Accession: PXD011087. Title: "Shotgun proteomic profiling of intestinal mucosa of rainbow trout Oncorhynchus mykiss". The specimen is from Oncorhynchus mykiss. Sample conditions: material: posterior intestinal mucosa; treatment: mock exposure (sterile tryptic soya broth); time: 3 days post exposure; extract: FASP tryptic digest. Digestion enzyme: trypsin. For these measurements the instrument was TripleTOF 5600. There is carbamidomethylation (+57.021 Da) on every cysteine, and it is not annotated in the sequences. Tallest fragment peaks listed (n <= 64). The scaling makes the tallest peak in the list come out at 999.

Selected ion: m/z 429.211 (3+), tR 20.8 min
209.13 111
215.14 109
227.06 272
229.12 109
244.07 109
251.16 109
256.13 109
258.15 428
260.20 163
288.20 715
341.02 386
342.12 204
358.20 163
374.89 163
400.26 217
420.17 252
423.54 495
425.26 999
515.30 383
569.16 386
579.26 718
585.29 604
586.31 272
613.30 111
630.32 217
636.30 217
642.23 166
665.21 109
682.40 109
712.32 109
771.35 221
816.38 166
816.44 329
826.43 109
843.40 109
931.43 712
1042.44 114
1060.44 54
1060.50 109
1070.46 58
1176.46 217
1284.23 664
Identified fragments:
209.13 → b2-NH3
258.15 → y4++
400.26 → y3
423.54 → p-NH3+++
515.30 → y4
579.26 → y9++
613.30 → y5-NH3
630.32 → y5
931.43 → y7
1042.44 → b8
Putative IDs:
  KPEDWDDRPK - 99%
Mods: none
Chemical formula: C56H84N16O19
Intensity explained: 31%
Backbone bonds with an ion: 6 of 9
Precursor neutral mass: 1284.611 Da